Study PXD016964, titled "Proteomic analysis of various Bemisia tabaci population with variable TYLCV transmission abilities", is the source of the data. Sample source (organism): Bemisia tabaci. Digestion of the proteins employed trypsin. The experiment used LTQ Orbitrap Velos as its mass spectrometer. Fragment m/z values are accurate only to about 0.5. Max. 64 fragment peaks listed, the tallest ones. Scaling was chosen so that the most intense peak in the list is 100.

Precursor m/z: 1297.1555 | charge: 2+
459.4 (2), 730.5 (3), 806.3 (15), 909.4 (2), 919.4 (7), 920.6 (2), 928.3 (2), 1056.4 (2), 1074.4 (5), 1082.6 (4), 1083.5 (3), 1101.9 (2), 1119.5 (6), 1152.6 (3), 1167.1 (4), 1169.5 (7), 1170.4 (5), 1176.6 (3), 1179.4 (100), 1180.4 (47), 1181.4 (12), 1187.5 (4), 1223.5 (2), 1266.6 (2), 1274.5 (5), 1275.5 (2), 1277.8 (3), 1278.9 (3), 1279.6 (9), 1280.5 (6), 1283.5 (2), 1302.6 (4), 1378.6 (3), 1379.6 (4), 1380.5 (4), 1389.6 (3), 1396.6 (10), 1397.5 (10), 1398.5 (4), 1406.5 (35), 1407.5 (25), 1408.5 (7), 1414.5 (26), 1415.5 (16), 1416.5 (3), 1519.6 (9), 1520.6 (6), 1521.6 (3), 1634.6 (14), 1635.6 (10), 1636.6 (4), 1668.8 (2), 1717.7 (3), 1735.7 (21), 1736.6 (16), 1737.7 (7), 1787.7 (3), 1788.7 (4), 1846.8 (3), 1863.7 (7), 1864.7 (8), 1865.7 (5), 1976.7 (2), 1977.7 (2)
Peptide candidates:
1) IELSSSLQTDINLPYLTMDASGPK (very strong)
Formula: C113H185N27O40S
Error: -1.1 ppm
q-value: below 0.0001
Order taken from the database: I1-L3, N12-L13, P14-L16, T17-K24
Marked peaks:
806.3	y8
1056.4	b10-H2O
1074.4	b10
1119.5	y21++
1169.5	b11-H2O
1179.4	y11
1180.4	y11 isotope
1187.5	b11
1274.5	y12-H2O
1283.5	b12-H2O
1396.6	b13-H2O
1397.5	b13-NH3
1398.5	b13-NH3 isotope
1406.5	y13
1407.5	y13 isotope
1414.5	b13
1415.5	b13 isotope
1519.6	y14
1520.6	y14 isotope
1634.6	y15
1635.6	y15 isotope
1717.7	y16-H2O
1735.7	y16
1736.6	y16 isotope
1787.7	b16
1788.7	b16 isotope
1846.8	y17-NH3
1863.7	y17
1864.7	y17 isotope
1976.7	y18
1977.7	y18 isotope